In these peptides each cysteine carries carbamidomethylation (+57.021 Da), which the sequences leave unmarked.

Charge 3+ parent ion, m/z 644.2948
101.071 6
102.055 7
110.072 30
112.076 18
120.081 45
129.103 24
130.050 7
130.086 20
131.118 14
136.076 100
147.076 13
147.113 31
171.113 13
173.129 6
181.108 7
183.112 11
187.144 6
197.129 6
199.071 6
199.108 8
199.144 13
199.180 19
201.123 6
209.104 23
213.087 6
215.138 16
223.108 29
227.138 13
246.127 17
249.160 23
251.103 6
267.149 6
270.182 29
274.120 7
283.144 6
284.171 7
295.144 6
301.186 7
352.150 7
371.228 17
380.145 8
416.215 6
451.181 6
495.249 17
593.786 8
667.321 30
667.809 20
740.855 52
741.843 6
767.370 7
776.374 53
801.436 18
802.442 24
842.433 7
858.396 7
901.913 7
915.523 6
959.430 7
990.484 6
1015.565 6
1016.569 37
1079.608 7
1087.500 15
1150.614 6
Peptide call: (ac)-SSYAFFVQTCREEHK [0.99]
Modified residues: acetylation on the N-terminus
Formula: C85H123N23O27S
Monoisotopic mass: 1929.8679 Da
Cleavages seen: 10 of 14
Residues the ladder does not order: S2-Y3, C10-E13
What each peak is: 147.113 [y1], 284.171 [y2], 858.396 [y6], 959.430 [y7], 1087.500 [y8], 593.786 [y9^2], 667.321 [y10^2], 740.855 [y11^2], 776.374 [y12^2], 130.050 [b1], 380.145 [b3], 451.181 [b4], 129.103 [y1-18], 130.086 [y1-17], 267.149 [y2-17], 767.370 [y12-18^2], 199.071 [b2-18], 102.055 [a1], 352.150 [a3], 223.108 [internal SY-28], 251.103 [internal SY], 295.144 [internal FF], 101.071 [Imm-Q], 110.072 [Imm-H], 120.081 [Imm-F], 136.076 [Imm-Y]

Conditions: In terms of species, the sample is from Homo sapiens. The method of fragmentation was HCD.